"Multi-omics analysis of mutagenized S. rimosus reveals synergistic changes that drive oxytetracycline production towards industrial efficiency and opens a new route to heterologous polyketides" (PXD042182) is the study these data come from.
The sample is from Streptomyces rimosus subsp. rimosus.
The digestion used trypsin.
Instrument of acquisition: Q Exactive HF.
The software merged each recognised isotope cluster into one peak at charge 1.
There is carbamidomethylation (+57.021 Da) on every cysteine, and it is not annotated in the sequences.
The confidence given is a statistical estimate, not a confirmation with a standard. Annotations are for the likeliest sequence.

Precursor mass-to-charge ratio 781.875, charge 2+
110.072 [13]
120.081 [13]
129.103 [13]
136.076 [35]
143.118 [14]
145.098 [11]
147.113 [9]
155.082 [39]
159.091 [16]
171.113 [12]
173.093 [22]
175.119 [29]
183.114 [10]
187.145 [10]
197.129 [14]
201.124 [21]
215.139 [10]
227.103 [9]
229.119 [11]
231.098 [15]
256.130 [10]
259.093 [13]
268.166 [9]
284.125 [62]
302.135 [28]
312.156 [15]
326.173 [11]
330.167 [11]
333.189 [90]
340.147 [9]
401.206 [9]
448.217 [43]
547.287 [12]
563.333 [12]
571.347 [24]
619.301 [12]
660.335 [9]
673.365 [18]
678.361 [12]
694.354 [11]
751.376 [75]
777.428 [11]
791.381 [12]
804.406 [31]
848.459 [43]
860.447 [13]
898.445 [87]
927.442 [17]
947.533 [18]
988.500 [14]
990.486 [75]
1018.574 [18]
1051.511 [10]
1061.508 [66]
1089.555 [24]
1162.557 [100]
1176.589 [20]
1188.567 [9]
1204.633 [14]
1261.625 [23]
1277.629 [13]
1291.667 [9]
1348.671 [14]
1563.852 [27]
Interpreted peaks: 175.119 is y1 +R; 333.189 is y3 +GT; 448.217 is y4 +N(deam); 547.287 is y5 +V; 694.354 is y6 +F; 751.376 is y7 +G; 898.445 is y8 +F; 1061.508 is y9 +Y; 1162.557 is y10 +T; 1261.625 is y11 +V; 173.093 is b2 +AT; 302.135 is b3 +E; 401.206 is b4 +V; 155.082 is b2-H2O; 284.125 is b3-H2O; 145.098 is a2; 183.114 is internal VT-H2O; 201.124 is internal VT; 229.119 is internal EV; 231.098 is internal TE; 312.156 is internal TEV-H2O; 330.167 is internal TEV; 120.081 is imm(F); 136.076 is imm(Y)
Peptide candidates:
1. ATEVTYFGFVN(deam)GTR (near certain)
Matched intensity: 56%; Cleavages seen: 11 of 13; Protein match: Fatty acyl-CoA reductase (acr3, A0ABY3ZE03); Species: Streptomyces rimosus; Observed mass: 1561.735 Da